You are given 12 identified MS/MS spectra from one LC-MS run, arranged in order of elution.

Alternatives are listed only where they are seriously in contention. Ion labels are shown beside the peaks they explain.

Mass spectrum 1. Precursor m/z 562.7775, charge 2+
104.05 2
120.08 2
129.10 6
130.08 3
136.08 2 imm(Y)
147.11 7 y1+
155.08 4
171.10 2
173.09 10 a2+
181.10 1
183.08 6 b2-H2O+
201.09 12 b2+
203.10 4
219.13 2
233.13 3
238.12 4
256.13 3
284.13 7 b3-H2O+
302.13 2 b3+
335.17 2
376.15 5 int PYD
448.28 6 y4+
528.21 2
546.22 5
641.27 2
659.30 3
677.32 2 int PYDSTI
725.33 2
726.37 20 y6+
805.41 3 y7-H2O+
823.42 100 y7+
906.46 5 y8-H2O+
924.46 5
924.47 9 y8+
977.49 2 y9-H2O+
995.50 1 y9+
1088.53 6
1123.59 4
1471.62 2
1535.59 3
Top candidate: EATPYDSTIK
Confidence: 99%
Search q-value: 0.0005

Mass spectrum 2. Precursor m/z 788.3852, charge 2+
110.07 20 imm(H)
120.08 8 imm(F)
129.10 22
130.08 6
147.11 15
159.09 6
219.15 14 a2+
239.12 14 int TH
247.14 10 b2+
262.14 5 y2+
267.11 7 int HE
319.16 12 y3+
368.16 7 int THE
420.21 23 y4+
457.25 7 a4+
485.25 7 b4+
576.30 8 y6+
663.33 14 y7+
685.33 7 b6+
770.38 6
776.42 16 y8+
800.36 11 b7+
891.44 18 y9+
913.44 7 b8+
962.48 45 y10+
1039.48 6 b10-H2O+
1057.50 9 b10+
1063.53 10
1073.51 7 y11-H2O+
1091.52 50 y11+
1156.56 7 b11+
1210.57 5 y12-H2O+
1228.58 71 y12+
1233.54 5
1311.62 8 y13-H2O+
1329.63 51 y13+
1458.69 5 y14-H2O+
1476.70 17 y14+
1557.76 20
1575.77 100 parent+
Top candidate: VFTHEADLSGVTGDK
Confidence: 99%
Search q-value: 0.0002

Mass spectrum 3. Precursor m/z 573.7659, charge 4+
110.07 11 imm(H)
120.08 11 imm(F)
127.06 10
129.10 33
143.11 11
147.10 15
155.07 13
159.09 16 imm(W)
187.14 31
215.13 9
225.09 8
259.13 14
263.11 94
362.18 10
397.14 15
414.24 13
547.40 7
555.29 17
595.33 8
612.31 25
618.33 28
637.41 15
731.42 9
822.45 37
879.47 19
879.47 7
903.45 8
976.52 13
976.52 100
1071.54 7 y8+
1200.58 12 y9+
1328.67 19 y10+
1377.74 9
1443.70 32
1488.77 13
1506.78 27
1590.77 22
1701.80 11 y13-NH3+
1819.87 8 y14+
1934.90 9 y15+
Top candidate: GNWDTEFNKEHTEERPFR
Confidence: 90%
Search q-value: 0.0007

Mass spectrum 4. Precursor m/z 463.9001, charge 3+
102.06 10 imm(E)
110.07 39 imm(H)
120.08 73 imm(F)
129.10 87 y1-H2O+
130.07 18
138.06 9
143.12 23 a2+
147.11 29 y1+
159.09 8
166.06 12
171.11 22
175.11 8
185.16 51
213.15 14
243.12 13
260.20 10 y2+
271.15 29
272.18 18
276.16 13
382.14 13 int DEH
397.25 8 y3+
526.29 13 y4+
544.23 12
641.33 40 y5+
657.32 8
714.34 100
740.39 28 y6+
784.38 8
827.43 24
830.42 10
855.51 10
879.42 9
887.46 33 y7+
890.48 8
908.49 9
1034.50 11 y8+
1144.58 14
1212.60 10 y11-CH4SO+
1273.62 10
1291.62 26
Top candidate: LGNAM[Oxidation]FVDEHLK
Confidence: 99%
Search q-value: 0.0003

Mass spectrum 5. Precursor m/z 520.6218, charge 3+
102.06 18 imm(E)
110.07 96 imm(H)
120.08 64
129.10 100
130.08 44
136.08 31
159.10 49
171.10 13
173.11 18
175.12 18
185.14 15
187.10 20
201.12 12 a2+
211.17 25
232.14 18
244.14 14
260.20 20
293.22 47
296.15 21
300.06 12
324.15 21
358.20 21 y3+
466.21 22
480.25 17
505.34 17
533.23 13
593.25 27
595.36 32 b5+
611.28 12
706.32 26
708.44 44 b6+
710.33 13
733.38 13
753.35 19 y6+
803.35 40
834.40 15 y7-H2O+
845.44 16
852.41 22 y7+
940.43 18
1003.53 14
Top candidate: DIRPLLVEEHPNK
Confidence: 90%
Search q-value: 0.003

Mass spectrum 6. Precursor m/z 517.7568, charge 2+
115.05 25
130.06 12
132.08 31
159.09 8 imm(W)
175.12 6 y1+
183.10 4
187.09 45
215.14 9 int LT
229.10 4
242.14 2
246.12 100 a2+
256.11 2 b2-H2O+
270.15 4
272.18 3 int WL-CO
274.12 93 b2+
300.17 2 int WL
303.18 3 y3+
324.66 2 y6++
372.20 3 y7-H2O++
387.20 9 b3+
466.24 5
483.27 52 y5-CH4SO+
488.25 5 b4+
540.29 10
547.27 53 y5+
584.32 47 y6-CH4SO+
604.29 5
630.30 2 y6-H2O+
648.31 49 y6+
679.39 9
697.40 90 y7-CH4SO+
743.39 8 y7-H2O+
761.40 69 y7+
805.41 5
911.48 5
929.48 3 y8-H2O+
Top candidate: SWLTPM[Oxidation]GAR
Confidence: 99%
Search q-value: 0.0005

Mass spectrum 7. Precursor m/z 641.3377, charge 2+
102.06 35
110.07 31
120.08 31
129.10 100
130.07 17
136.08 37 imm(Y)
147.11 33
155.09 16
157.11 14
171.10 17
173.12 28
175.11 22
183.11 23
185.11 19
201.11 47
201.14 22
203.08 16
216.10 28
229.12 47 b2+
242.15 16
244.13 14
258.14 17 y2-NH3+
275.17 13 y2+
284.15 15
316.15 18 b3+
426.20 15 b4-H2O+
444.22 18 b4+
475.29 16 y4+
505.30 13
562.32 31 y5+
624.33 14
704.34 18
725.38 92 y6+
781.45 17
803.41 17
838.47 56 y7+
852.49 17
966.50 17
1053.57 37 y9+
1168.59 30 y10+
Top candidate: IDSQIYSSLQK
Confidence: 99%
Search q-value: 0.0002

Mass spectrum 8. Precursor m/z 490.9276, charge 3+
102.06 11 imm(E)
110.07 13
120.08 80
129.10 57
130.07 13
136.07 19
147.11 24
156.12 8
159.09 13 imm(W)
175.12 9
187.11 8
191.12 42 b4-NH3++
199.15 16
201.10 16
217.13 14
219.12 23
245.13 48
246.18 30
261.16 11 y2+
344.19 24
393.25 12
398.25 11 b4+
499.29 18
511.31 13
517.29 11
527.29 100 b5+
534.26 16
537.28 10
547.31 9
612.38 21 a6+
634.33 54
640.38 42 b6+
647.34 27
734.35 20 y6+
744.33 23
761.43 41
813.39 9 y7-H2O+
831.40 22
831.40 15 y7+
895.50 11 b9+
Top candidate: RLAGELPTGWENK
Confidence: 99%
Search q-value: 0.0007

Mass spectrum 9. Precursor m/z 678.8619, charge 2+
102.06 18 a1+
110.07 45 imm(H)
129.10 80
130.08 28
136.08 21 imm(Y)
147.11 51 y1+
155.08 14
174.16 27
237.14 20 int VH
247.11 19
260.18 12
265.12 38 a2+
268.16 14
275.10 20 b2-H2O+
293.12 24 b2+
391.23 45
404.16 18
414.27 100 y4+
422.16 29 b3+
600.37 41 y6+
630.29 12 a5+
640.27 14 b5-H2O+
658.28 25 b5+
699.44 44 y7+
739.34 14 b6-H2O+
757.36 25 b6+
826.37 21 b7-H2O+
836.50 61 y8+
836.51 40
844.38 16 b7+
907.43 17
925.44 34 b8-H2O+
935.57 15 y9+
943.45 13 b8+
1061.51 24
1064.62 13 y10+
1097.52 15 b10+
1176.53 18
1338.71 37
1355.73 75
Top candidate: EYEVHVSVPGIK
Confidence: 99%
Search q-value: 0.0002

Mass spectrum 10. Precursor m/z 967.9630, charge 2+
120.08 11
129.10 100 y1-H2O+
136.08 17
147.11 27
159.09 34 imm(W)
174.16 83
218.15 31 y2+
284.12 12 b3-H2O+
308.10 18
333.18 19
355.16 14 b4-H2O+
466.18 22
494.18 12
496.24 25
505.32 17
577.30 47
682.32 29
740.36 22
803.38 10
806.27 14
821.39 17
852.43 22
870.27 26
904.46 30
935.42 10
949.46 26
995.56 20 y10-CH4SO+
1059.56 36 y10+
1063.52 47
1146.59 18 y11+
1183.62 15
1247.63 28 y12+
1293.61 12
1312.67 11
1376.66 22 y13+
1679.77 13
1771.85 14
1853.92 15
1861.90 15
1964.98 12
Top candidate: EATAWETSPM[Oxidation]DIAQGIAK
Confidence: 90%
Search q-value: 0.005

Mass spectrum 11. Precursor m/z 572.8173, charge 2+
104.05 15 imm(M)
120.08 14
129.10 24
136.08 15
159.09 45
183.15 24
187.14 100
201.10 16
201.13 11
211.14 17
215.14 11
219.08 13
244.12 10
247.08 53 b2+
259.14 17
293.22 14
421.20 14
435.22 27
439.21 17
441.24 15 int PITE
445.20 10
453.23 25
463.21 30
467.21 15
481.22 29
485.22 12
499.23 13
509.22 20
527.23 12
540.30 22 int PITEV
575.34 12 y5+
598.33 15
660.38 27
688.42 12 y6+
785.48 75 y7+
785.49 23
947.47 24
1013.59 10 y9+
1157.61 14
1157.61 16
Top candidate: MDLPITEVVK
Confidence: 99%
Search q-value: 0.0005

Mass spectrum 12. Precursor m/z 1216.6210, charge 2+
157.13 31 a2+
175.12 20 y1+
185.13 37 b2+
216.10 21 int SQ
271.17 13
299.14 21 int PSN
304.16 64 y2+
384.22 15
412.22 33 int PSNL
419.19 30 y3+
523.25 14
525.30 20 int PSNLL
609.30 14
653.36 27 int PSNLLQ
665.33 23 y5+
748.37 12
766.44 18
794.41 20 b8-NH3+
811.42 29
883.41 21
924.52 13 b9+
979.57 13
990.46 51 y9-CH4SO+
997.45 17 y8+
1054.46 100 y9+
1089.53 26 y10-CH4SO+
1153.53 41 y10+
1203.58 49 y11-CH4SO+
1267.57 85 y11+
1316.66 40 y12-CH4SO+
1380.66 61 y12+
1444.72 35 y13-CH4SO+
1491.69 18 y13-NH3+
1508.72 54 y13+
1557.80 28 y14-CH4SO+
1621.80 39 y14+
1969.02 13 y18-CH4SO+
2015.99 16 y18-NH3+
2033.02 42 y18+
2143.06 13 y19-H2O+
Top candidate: ALSQPSNLLQLNVGNAM[Oxidation]FVDER
Confidence: 99%
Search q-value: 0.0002

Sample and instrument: Digestion: trypsin.